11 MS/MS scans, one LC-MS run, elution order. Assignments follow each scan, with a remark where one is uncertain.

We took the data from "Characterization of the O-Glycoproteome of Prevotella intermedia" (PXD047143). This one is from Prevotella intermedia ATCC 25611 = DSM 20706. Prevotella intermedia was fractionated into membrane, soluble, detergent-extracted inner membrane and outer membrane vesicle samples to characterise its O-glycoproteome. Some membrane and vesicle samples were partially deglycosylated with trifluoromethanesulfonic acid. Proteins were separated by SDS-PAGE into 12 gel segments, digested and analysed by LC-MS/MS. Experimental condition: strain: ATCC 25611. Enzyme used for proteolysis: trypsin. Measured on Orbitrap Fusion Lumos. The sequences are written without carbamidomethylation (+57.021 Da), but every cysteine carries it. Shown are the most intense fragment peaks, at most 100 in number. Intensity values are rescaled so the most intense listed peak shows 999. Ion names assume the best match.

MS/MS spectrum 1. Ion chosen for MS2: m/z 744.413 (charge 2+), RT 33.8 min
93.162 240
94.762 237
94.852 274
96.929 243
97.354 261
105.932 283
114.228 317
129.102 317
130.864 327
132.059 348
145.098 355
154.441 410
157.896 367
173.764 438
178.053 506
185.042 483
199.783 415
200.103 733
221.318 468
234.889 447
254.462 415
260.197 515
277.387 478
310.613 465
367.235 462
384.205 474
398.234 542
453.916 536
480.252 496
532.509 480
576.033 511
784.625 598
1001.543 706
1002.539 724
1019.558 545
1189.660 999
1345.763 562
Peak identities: 260.197 is y2 +LK, 1019.558 is y8, 1189.660 is y10 +GL, 1345.763 is y12 +GV, 200.103 is b3 +AAG, 129.102 is y1-H2O, 1001.543 is y8-H2O, 1002.539 is y8-NH3
Best candidate: AAGVGLW[Oxidation]NSIKDLK
Conf.: less likely
Not ruled out: AAGVGIW[Oxidation]NSIKDLK [less likely]

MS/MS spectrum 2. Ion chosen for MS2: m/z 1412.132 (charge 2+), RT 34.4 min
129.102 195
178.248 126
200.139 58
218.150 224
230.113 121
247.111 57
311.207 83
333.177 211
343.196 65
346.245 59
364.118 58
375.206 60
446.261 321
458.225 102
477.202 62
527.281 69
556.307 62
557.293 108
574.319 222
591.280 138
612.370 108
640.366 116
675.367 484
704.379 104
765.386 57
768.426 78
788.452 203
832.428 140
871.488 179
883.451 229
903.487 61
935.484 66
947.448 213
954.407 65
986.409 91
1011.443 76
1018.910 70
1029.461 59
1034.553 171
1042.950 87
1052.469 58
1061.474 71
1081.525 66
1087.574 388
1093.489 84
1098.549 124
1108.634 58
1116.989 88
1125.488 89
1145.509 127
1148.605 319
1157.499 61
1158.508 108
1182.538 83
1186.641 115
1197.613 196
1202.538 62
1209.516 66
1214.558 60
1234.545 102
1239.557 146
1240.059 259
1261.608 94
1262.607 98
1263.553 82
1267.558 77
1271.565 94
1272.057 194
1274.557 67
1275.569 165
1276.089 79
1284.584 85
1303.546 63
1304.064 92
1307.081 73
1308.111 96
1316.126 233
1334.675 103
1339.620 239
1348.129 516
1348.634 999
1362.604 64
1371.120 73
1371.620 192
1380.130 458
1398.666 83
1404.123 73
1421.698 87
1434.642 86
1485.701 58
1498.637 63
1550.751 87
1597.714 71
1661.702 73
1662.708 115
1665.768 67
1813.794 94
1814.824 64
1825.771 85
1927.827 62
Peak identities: 218.150 is y2 +AK, 333.177 is y3 +D, 446.261 is y4 +L, 574.319 is y5 +Q, 675.367 is y6 +T, 788.452 is y7 +I, 935.484 is y8 +M[Oxidation], 1098.549 is y9 +Y, 1261.608 is y10 +Y, 1398.666 is y11 +H, 1485.701 is y12 +S, 1209.516 is b10, 1303.546 is b21++, 129.102 is y1-H2O, 200.139 is y2-H2O, 556.307 is y5-H2O, 557.293 is y5-NH3, 871.488 is y8-CH4SO, 1034.553 is y9-CH4SO, 1081.525 is y9-NH3, 1197.613 is y10-CH4SO, 1334.675 is y11-CH4SO, 1421.698 is y12-CH4SO, 1550.751 is y13-CH4SO, 1597.714 is y13-NH3, 1665.768 is y14-CH4SO, 1380.130 is precursor-CH4SO++, 343.196 is int(ITQ), 458.225 is int(SELQ), 1262.607 is y10 iso1
Best candidate: KVM[Dioxidation]SELQDMDESHYYM[Oxidation]ITQLDAK
Conf.: about even
Not ruled out: KVMSELQDM[Dioxidation]DESHYYM[Oxidation]ITQLDAK [less likely]

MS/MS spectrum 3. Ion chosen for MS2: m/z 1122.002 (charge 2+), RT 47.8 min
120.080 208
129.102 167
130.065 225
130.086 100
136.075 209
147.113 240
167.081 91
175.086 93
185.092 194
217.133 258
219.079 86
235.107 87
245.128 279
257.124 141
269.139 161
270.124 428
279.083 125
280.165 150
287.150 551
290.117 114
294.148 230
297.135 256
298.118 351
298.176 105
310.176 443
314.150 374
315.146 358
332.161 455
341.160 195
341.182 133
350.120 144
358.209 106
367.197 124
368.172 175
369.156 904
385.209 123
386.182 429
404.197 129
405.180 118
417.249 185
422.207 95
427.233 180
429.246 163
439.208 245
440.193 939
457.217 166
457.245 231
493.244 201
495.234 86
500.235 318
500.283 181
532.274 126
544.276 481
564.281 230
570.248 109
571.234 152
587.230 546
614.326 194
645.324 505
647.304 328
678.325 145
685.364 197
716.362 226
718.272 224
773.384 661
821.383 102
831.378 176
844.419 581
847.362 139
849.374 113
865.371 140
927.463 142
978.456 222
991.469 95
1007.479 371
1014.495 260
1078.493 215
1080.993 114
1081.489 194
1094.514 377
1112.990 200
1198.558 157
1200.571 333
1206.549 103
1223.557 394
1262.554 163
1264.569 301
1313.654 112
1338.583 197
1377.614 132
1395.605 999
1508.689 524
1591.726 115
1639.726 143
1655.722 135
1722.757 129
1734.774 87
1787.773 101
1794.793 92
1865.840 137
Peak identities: 147.113 is y1 +K, 310.176 is y2 +Y, 457.245 is y3 +F, 544.276 is y4 +S, 645.324 is y5 +T, 716.362 is y6 +A, 773.384 is y7 +G, 844.419 is y8 +A, 1007.479 is y9 +Y, 1094.514 is y10 +S, 1223.557 is y11 +E, 1338.583 is y12 +D, 1395.605 is y13 +G, 1508.689 is y14 +L, 1655.722 is y15 +M[Oxidation], 315.146 is b2 +QW, 386.182 is b3 +A, 457.217 is b4 +A, 129.102 is y1-H2O, 130.086 is y1-NH3, 1591.726 is y15-CH4SO, 1722.757 is y16-CH4SO, 297.135 is b2-H2O, 298.118 is b2-NH3, 368.172 is b3-H2O, 369.156 is b3-NH3, 439.208 is b4-H2O, 440.193 is b4-NH3, 570.248 is b5-H2O, 571.234 is b5-NH3, 718.272 is b6-NH3, 287.150 is a2, 1112.990 is precursor-H2O++, 235.107 is int(YA), 279.083 is int(MM[Oxidation]), 350.120 is int(AMM[Oxidation]), 120.080 is F immonium, 136.075 is Y immonium
Best candidate: QWAAMM[Oxidation]LGDESYAGATSFYK
Conf.: highly likely
Not ruled out: none

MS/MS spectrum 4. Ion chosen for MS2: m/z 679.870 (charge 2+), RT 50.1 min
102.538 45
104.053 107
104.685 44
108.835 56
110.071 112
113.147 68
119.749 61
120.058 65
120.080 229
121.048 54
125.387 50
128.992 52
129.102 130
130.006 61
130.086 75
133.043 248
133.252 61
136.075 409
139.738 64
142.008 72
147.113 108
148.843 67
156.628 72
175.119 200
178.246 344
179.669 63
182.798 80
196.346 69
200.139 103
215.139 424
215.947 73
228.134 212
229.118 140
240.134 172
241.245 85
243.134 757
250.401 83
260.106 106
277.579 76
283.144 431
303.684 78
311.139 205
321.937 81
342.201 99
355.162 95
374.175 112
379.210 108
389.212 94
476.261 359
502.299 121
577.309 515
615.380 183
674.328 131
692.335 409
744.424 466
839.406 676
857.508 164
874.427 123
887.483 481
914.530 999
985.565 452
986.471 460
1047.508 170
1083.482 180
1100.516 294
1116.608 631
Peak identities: 175.119 is y1 +R, 389.212 is y3 +E[Methyl]A, 502.299 is y4 +I, 615.380 is y5 +I, 744.424 is y6 +E, 857.508 is y7 +I, 914.530 is y8 +G, 985.565 is y9 +A, 1116.608 is y10 +M, 243.134 is b2 +LE, 374.175 is b3 +M, 215.139 is a2, 260.106 is int(MAG), 104.053 is M immonium
Best candidate: LEMAGIEIIE[Methyl]AR
Conf.: highly likely
Not ruled out: none

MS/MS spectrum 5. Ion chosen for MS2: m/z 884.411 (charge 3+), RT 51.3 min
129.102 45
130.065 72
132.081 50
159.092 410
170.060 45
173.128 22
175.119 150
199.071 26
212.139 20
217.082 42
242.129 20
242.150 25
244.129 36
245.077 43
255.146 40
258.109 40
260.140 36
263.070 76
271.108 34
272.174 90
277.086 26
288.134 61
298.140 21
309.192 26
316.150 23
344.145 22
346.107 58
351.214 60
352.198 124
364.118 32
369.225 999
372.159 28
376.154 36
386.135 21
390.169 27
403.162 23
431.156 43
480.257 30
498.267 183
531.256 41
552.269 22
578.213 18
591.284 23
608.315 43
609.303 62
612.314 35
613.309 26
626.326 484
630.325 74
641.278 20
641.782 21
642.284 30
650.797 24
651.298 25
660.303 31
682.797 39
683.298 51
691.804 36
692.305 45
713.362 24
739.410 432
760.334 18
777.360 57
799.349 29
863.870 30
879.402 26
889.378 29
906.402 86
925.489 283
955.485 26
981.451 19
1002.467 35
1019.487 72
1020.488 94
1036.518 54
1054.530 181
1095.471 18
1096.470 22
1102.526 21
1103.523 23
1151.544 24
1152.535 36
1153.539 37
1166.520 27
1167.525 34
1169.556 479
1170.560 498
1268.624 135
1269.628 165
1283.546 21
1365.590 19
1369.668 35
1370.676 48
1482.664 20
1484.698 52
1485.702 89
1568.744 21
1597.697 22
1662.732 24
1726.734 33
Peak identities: 175.119 is y1 +R, 272.174 is y2 +P, 369.225 is y3 +P, 498.267 is y4 +E, 626.326 is y5 +Q, 739.410 is y6 +I, 925.489 is y7 +W, 1054.530 is y8 +E, 1169.556 is y9 +D, 1268.624 is y10 +V, 1369.668 is y11 +T, 390.169 is b6++, 641.782 is b10++, 692.305 is b11++ +T, 1482.664 is b12 +V, 1597.697 is b13 +D, 799.349 is b13++, 1726.734 is b14 +E, 863.870 is b14++, 255.146 is y2-NH3, 351.214 is y3-H2O, 352.198 is y3-NH3, 480.257 is y4-H2O, 608.315 is y5-H2O, 609.303 is y5-NH3, 1036.518 is y8-H2O, 1151.544 is y9-H2O, 1152.535 is y9-NH3, 1365.590 is b11-H2O, 683.298 is b11-H2O++, 1662.732 is b14-CH4SO, 217.082 is int(DE-CO), 242.150 is int(IQ), 244.129 is int(DK), 245.077 is int(DE), 258.109 is int(QE), 298.140 is int(TVD-H2O), 316.150 is int(TVD), 344.145 is int(VDE), 431.156 is int(DEW), 159.092 is W immonium, 642.284 is b10++ iso1, 1153.539 is y9-NH3 iso1, 1170.560 is y9 iso1, 1269.628 is y10 iso1, 1370.676 is y11 iso1
Best candidate: WSDKVM[Dioxidation]ELM[Oxidation]NTVDEWIQEPPR
Conf.: more likely than not
Not ruled out: W[Dioxidation]SDKVMELM[Oxidation]NTVDEWIQEPPR [less likely]

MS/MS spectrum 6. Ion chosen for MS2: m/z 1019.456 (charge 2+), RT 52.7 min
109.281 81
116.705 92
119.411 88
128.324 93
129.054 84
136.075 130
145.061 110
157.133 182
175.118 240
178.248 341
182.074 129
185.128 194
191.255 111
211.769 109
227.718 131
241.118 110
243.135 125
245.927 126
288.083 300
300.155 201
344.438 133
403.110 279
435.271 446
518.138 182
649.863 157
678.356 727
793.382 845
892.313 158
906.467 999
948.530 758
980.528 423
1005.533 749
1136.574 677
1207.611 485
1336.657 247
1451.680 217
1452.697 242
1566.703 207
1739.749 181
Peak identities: 175.118 is y1 +R, 435.271 is y3 +FL, 678.356 is y5 +QD, 793.382 is y6 +D, 906.467 is y7 +I, 1005.533 is y8 +V, 1136.574 is y9 +M, 1207.611 is y10 +A, 1336.657 is y11 +E, 1451.680 is y12 +D, 1566.703 is y13 +D, 185.128 is b2 +LA, 300.155 is b3 +D, 157.133 is a2, 288.083 is int(DN[Deamidated]G), 403.110 is int(DN[Deamidated]GD)
Best candidate: LADN[Deamidated]GDDEAMVIDQDFLR
Conf.: highly likely
Not ruled out: none

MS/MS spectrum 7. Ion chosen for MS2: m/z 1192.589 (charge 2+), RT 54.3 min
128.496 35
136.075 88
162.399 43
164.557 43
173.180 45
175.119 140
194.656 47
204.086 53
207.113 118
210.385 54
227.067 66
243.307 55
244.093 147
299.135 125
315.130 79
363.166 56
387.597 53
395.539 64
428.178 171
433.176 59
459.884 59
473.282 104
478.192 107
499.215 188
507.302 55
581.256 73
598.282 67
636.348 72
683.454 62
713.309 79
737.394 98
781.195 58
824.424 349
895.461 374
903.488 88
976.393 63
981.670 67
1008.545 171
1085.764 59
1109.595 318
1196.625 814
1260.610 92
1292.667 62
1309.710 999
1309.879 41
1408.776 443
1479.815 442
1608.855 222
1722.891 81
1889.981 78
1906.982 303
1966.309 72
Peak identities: 175.119 is y1 +R, 473.282 is y4 +NAL, 636.348 is y5 +Y, 737.394 is y6 +T, 824.424 is y7 +S, 895.461 is y8 +A, 1008.545 is y9 +L, 1109.595 is y10 +T, 1196.625 is y11 +S, 1309.710 is y12 +L, 1408.776 is y13 +V, 1479.815 is y14 +A, 1608.855 is y15 +E, 1722.891 is y16 +N, 1906.982 is y18 +PS, 363.166 is b3 +YAQ, 478.192 is b4 +D, 976.393 is b9, 207.113 is a2, 244.093 is int(QD), 299.135 is int(PSN), 315.130 is int(AQD), 428.178 is int(QDPS), 499.215 is int(PSNEA), 598.282 is int(PSNEAV), 136.075 is Y immonium
Best candidate: YAQDPSNEAVLSTLASTYNALR
Conf.: almost certain
Not ruled out: none

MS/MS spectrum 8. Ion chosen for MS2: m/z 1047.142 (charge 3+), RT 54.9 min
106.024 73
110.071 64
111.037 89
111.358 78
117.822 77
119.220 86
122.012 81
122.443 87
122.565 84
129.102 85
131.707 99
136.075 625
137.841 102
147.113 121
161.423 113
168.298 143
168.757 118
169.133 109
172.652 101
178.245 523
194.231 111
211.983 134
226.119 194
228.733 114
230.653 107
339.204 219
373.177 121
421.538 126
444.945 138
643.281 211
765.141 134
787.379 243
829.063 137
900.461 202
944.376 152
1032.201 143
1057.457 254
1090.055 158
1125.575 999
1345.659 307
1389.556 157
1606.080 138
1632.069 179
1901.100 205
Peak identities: 147.113 is y1 +K, 787.379 is y6, 900.461 is y7 +L, 1125.575 is y9 +PQ, 1345.659 is y11 +GY, 643.281 is b5, 944.376 is b8 +EN[Deamidated]G, 1057.457 is b9 +I, 129.102 is y1-H2O, 226.119 is int(PQ), 339.204 is int(PQL), 110.071 is H immonium, 136.075 is Y immonium
Best candidate: EYHNVEN[Deamidated]GIATCLYEGYPQLFMQFSK
Conf.: highly likely
Not ruled out: none

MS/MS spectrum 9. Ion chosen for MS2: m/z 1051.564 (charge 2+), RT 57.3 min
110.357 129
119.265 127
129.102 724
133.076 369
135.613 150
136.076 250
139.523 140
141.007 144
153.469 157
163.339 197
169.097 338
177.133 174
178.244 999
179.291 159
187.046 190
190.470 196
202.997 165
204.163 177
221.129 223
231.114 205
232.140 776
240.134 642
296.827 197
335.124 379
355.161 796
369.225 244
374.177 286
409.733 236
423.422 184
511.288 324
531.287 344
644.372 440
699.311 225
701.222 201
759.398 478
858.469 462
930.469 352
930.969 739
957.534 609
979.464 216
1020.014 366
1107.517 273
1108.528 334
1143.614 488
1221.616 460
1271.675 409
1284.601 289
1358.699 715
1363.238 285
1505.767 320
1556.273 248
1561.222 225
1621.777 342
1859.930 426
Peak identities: 232.140 is y2 +GR, 531.287 is y5 +ALD, 644.372 is y6 +I, 759.398 is y7 +D, 858.469 is y8 +V, 957.534 is y9 +V, 1143.614 is y10 +W, 1271.675 is y11 +Q, 1358.699 is y12 +S, 1505.767 is y13 +F, 1859.930 is y17, 930.469 is y17++, 240.134 is int(PAA), 355.161 is int(PAAD), 930.969 is y17++ iso1
Best candidate: KIPAADFSQWVVDIALDGR via the M+1 peak
Conf.: highly likely
Not ruled out: none

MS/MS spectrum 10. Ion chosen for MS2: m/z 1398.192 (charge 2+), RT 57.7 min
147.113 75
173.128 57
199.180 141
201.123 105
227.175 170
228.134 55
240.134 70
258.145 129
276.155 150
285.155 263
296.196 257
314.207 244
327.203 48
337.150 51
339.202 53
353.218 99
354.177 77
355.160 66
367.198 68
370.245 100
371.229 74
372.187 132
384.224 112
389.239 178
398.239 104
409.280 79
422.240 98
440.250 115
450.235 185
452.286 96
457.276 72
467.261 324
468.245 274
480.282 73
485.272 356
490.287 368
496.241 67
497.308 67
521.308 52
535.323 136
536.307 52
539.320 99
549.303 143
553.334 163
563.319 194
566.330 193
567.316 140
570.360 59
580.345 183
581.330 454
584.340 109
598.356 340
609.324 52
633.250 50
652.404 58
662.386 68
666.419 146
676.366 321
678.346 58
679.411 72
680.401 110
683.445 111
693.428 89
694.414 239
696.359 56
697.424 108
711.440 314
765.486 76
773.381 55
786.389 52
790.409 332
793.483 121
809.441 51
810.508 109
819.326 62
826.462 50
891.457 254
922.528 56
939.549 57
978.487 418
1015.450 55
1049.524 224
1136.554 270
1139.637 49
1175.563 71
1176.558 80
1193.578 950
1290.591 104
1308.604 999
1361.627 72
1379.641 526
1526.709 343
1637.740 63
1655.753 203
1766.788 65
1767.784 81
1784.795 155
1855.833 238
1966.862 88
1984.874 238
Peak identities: 147.113 is y1 +K, 276.155 is y2 +E, 389.239 is y3 +L, 490.287 is y4 +T, 676.366 is y5 +W, 790.409 is y6 +N, 891.457 is y7 +T, 978.487 is y8 +S, 1049.524 is y9 +A, 1136.554 is y10 +S, 1193.578 is y11 +G, 227.175 is b2 +IL, 314.207 is b3 +S, 258.145 is y2-H2O, 371.229 is y3-H2O, 773.381 is y6-NH3, 1175.563 is y11-H2O, 1176.558 is y11-NH3, 1290.591 is y12-NH3, 1361.627 is y13-NH3, 1637.740 is y15-NH3, 296.196 is b3-H2O, 440.250 is b5-H2O, 199.180 is a2, 285.155 is int(GNL), 327.203 is int(NLV), 372.187 is int(SGNL), 384.224 is int(GNLV)
Best candidate: ILSSGNLVE[Methyl]AE[Methyl]EFANGSASTNWTLEK
Conf.: about even
Not ruled out: ILSSGNLVE[Methyl]AEE[Methyl]FANGSASTNWTLEK [less likely]; ILSSGNLVEAE[Methyl]E[Methyl]FANGSASTNWTLEK [less likely]

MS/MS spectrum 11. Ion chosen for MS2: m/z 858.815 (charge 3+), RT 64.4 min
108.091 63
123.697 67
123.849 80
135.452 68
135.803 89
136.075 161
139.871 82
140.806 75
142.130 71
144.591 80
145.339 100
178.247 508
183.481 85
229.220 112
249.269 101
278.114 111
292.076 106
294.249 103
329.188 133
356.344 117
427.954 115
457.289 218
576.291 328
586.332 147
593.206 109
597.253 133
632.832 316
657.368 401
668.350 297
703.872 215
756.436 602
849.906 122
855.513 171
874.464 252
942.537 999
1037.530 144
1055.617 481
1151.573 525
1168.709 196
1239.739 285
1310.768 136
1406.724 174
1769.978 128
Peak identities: 457.289 is y4, 586.332 is y5 +E, 657.368 is y6 +A, 329.188 is y6++, 756.436 is y7 +V, 855.513 is y8 +V, 942.537 is y9 +S, 1055.617 is y10 +L, 1168.709 is y11 +L, 1239.739 is y12 +A, 1310.768 is y13 +A, 874.464 is b7, 1037.530 is b8 +Y, 1151.573 is b9 +N, 576.291 is b9++, 632.832 is b10++ +L, 668.350 is b11++ +A, 1406.724 is b12 +A, 703.872 is b12++, 278.114 is int(YN), 136.075 is Y immonium
Best candidate: [Delta:H(2)C(2)]-KYNIDTIYNLAALLSVVAEGKPR
Conf.: more likely than not
Not ruled out: none